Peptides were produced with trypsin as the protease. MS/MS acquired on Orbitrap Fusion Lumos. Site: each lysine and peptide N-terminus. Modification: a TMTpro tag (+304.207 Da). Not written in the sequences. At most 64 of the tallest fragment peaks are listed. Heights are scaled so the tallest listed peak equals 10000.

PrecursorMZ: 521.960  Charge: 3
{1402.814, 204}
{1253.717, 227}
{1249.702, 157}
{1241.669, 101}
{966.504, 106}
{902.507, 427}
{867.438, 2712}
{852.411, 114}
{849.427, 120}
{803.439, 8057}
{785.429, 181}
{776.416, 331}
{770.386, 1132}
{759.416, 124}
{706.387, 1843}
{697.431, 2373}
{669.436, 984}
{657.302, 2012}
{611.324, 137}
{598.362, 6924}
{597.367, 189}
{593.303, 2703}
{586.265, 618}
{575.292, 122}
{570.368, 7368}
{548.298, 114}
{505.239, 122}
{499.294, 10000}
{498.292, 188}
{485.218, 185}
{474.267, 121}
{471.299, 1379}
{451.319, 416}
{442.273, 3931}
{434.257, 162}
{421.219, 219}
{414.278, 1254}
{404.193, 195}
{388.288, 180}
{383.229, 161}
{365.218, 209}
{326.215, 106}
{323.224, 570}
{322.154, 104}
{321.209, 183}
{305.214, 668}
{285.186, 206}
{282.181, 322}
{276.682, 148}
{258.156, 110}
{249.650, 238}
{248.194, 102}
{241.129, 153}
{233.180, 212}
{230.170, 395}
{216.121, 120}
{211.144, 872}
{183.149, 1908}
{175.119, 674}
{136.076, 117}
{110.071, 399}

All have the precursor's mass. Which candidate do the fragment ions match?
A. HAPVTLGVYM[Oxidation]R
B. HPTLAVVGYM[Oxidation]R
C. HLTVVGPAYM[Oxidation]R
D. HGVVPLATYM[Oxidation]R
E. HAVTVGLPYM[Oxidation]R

D, peptide HGVVPLATYM[Oxidation]R. In terms of matched b and y ions, the counts are 4 for A, 4 for B, 4 for C, 12 for D and 4 for E.

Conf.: 99%
Peak identities:
110.071	immonium H
136.076	immonium Y
175.119	y1
183.149	int(PL-28)
211.144	int(PL)
258.156	y2-64
282.181	int(PLA)
305.214	whole tag
322.154	y2
383.229	int(PLAT)
414.278	a1
421.219	y3-64
442.273	b1
471.299	a2
485.218	y3
499.294	b2
570.368	a3
586.265	y4
593.303	y5-64
598.362	b3
657.302	y5
669.436	a4
697.431	b4
706.387	y6-64
770.386	y6
803.439	y7-64
849.427	y7-18
867.438	y7
902.507	y8-64
966.504	y8